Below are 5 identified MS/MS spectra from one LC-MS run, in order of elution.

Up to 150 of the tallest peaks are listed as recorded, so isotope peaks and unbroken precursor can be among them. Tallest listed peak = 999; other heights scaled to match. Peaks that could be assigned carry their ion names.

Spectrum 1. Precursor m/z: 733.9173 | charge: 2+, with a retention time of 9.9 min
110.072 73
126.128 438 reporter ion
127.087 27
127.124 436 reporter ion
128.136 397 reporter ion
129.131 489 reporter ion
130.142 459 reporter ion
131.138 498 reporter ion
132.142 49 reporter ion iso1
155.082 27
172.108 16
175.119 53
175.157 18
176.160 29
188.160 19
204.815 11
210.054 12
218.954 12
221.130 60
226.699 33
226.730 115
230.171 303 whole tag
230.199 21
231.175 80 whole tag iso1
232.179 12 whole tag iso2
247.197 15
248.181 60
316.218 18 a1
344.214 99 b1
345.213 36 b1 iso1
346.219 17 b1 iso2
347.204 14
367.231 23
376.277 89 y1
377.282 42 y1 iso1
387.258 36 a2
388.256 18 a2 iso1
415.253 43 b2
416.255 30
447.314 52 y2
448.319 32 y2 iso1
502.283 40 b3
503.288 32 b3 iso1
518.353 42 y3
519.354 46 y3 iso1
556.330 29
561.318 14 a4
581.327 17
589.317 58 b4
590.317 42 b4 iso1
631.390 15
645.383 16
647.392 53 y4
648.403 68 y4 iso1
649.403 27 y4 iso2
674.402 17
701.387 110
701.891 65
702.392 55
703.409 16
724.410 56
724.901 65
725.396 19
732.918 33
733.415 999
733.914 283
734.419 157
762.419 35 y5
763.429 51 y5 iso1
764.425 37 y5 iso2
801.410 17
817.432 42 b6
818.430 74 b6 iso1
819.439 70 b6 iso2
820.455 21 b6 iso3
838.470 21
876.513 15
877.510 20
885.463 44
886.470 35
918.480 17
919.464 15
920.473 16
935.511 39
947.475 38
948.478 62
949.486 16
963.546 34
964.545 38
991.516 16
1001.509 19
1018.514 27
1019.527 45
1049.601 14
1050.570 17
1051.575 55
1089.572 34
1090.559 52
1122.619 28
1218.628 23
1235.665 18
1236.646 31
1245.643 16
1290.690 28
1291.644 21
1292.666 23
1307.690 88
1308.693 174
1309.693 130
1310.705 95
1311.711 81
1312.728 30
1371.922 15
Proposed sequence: (tmt)-NASSIDEAAK(tmt) selected as M+3 [probable, 90%]
Backbone bonds with an ion: 9 of 9

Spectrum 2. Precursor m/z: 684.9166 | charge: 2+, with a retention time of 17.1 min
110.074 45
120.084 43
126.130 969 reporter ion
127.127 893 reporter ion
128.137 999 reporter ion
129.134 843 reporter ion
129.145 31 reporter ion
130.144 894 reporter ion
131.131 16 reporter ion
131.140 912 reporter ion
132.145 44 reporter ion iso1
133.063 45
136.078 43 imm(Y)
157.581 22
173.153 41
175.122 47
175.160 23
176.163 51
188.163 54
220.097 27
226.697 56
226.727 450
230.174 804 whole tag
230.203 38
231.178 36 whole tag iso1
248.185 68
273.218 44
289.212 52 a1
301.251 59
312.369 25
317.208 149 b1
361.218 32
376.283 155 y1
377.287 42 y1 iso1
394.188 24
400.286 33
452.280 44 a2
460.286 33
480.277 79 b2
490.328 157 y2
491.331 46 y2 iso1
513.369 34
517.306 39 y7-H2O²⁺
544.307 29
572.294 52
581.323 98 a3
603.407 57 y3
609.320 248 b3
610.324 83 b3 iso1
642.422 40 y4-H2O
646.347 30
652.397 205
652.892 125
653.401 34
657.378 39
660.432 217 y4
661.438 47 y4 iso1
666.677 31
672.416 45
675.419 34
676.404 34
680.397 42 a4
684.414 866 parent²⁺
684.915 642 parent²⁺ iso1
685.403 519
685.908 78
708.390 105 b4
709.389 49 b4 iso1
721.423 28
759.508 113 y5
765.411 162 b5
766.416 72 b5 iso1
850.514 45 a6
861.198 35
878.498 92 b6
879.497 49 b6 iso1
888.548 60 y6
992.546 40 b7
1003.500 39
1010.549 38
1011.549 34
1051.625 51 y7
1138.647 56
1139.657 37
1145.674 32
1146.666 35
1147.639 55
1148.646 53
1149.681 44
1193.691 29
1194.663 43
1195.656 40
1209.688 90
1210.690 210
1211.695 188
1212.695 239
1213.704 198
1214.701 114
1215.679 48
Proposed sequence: (tmt)-SYEVGINK(tmt) selected as M+1 [secure, 99%]
Backbone bonds with an ion: 7 of 7

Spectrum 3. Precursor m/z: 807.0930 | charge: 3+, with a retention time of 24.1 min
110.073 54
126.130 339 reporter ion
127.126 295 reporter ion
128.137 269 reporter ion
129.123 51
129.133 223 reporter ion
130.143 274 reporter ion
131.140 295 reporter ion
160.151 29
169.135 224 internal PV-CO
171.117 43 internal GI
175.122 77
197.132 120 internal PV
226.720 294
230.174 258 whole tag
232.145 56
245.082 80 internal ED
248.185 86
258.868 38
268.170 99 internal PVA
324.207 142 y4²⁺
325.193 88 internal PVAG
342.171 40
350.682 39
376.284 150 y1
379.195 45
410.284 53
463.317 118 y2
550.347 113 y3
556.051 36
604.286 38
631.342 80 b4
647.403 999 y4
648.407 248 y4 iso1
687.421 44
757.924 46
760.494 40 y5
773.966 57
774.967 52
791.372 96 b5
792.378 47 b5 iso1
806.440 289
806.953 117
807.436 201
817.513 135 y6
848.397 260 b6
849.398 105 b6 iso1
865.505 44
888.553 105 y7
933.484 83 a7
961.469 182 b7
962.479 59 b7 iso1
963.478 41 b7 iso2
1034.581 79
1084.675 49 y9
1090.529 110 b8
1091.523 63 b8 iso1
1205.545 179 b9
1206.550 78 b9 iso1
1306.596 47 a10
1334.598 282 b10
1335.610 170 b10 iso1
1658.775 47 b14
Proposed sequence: (tmt)-GTNEC(cam)GIEDEPVAGLPSSK(tmt) selected as M+1 [secure, 99%]
Backbone bonds with an ion: 14 of 18

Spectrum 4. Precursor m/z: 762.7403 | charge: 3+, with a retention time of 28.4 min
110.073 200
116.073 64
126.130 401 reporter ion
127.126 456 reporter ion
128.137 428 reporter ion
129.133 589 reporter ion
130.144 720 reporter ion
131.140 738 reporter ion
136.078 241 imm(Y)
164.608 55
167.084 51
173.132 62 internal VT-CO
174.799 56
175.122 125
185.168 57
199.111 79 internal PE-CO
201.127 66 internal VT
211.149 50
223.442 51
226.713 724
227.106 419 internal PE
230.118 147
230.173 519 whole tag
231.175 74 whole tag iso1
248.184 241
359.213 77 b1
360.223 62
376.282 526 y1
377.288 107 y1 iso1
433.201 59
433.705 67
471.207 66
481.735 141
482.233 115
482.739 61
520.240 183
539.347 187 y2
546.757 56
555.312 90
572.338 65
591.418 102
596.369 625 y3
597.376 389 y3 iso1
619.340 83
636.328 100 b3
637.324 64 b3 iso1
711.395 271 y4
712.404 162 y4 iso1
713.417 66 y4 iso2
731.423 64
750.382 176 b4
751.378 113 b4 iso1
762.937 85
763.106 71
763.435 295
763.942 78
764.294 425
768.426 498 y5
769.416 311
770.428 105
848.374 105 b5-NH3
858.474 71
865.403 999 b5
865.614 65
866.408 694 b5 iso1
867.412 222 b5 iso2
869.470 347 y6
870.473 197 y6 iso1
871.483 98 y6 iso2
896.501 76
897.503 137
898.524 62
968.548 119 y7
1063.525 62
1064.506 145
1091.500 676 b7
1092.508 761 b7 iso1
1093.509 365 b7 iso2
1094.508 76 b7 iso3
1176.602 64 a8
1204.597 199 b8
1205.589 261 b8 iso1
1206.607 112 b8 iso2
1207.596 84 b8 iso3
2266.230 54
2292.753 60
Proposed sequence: (tmt)-ENYNDPEIIVTGN(deam)GYK(tmt) selected as M+1 [probable, 90%]
Backbone bonds with an ion: 13 of 15

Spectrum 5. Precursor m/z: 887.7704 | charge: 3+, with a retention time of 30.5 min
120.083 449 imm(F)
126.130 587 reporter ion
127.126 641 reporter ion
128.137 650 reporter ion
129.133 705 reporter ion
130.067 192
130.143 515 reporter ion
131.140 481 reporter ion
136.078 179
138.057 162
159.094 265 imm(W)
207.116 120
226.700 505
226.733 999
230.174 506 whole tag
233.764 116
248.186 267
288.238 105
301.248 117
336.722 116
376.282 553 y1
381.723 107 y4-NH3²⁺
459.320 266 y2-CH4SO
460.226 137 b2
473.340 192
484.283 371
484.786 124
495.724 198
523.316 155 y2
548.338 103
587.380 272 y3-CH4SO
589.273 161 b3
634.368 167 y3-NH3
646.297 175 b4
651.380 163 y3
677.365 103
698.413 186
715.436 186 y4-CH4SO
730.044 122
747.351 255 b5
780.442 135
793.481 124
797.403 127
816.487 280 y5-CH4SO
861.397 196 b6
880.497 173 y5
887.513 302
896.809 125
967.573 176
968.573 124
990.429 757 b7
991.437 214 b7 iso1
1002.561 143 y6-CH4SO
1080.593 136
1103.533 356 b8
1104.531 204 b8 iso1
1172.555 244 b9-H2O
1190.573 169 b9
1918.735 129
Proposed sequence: (tmt)-DDEGTNELSFQEWTQQM(ox)K(tmt) selected as M+1 [probable, 95%]
Backbone bonds with an ion: 12 of 17

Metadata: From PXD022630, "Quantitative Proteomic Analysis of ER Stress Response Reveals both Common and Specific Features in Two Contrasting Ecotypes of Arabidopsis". Origin (species): Arabidopsis thaliana. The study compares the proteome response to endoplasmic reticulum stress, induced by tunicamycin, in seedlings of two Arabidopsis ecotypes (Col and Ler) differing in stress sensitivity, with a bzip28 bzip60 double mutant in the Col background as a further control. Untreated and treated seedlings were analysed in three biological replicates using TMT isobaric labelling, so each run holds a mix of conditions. Recorded for this sample: material: whole seedlings. Proteins were proteolysed with trypsin. Recorded with HCD fragmentation (instrument: Q Exactive).